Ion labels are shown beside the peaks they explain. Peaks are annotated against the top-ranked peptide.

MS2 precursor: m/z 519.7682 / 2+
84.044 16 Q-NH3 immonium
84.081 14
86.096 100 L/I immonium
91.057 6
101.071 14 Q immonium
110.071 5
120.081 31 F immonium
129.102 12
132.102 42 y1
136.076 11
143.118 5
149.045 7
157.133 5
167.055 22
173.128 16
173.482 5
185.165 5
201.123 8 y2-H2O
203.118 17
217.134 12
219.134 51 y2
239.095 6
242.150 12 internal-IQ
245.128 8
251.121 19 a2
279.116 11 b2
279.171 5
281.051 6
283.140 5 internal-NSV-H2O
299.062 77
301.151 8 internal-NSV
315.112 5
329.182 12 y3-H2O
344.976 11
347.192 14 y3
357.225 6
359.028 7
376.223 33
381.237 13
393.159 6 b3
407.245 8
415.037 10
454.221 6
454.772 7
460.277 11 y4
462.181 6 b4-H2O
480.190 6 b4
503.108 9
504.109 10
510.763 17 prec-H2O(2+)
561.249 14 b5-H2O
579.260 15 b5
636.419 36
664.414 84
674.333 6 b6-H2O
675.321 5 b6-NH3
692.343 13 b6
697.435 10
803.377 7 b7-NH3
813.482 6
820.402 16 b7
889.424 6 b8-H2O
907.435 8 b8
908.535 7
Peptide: FMNSVIQSL
Estimated probability: 99%
Formula: C46H75N11O14S; Precursor mass error: +0.3 ppm; Share of listed intensity explained: 48%; From protein: Ubiquitin carboxyl-terminal hydrolase 19 (USP19, O94966); Species: Homo sapiens; Neutral mass: 1037.522 Da; Order not fixed by the main ion series: F1-M2

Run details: The material is from Homo sapiens. Sample details: run type: fraction series; strain: SK-N-MC expressing HLA-A*02:01; material: cells; health: Ewing sarcoma; treatment: interferon gamma; dose: 100 IU/mL; time: 24 h; extract: HLA class I peptides (bb7.2 immunoprecipitation); fraction: 7. Digestion: none; peptides measured without protease treatment. Run on Orbitrap Fusion, fragmented with HCD.